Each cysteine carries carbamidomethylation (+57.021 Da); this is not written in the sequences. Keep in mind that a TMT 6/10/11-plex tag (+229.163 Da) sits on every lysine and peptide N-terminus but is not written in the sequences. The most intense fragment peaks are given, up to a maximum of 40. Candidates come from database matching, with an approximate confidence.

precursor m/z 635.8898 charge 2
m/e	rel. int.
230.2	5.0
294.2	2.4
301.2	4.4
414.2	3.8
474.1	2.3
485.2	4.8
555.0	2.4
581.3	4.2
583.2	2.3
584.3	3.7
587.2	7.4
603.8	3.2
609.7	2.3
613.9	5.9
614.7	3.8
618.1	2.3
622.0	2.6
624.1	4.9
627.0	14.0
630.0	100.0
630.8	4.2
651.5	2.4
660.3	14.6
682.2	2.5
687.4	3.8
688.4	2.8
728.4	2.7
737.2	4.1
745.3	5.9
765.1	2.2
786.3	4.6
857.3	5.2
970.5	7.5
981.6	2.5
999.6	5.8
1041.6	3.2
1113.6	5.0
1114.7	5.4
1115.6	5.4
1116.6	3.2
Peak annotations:
| m/z | ion |
|---|---|
| 301.2 | b1+ |
| 414.2 | b2+ |
| 485.2 | b3+ |
| 583.2 | y6-NH3+ |
| 584.3 | b4+ |
| 627.0 | p-H2O++ |
| 687.4 | y7+ |
| 728.4 | b6+ |
| 786.3 | y8+ |
| 970.5 | y10+ |
| 981.6 | b9-H2O+ |
| 999.6 | b9+ |
Suggested sequence: ALAVSGGTLPR [very strong]
Formula: C53[13C]4H100N15[15N]O16 | Precursor mass error: +3.4 ppm | Bonds covered: 6 of 10 | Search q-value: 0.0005 | Protein match: Protein TAMALIN (TAMALIN, Q7Z6J2) | Location: 70-80 | Measured neutral mass: 1269.765 Da

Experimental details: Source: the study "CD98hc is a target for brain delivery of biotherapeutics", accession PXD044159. Derived from Homo sapiens. Proteolysis: trypsin. Mass spectrometer Orbitrap Fusion, fragmentation CID. Expect fragment mass errors of up to 0.5 m/z.